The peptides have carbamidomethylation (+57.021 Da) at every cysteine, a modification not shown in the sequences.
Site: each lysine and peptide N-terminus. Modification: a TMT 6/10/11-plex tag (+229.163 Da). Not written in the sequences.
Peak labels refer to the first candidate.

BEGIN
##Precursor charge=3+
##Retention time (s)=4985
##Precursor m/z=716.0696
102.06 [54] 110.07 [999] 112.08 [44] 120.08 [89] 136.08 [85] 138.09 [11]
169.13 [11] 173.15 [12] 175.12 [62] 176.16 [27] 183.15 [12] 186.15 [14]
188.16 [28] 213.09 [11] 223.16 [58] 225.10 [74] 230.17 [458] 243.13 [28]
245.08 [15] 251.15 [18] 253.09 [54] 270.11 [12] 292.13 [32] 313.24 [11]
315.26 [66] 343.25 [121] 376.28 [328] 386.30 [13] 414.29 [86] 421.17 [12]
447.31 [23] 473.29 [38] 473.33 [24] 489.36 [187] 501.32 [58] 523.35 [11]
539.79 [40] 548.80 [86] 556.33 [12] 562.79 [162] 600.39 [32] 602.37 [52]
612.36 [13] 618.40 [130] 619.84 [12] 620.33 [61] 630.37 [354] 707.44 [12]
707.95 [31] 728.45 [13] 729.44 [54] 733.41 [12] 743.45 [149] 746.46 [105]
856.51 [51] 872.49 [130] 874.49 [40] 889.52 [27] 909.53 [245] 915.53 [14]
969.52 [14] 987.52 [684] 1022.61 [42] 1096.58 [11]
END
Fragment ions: 376.28 -> y1 +K; 489.36 -> y2 +L; 618.40 -> y3 +E; 746.46 -> y4 +Q; 909.53 -> y5 +Y; 1022.61 -> y6 +I; 343.25 -> b1 +L; 414.29 -> b2 +A; 501.32 -> b3 +S; 630.37 -> b4 +E; 743.45 -> b5 +I; 872.49 -> b6 +E; 987.52 -> b7 +D; 562.79 -> b8(2+) +H; 600.39 -> y3-18; 728.45 -> y4-18; 729.44 -> y4-17; 612.36 -> b4-18; 969.52 -> b7-18; 315.26 -> a1; 386.30 -> a2; 473.33 -> a3; 602.37 -> a4; 223.16 -> int(HI-28); 225.10 -> int(DH-28); 243.13 -> int(EI); 245.08 -> int(ED); 251.15 -> int(HI); 253.09 -> int(DH); 292.13 -> int(YQ); 421.17 -> int(YQE); 102.06 -> immonium E; 110.07 -> immonium H; 136.08 -> immonium Y; 230.17 -> intact tag
Sequence: LASEIEDHIYQELK
Match probability: 99%
Calculated mass: 2145.1723 Da
Mass error: +6.8 ppm
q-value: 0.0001
Source protein: Transcription elongation factor A protein 3 (Tcea3, P23881)
Species: Mus musculus

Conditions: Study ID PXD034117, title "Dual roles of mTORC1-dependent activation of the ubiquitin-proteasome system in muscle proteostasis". Derived from Mus musculus. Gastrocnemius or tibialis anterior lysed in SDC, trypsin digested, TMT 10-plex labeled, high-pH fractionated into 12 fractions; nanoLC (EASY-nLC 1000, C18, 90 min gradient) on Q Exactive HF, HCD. Sample details: material: skeletal muscle. Digestion enzyme: trypsin. Acquisition instrument: Q Exactive HF.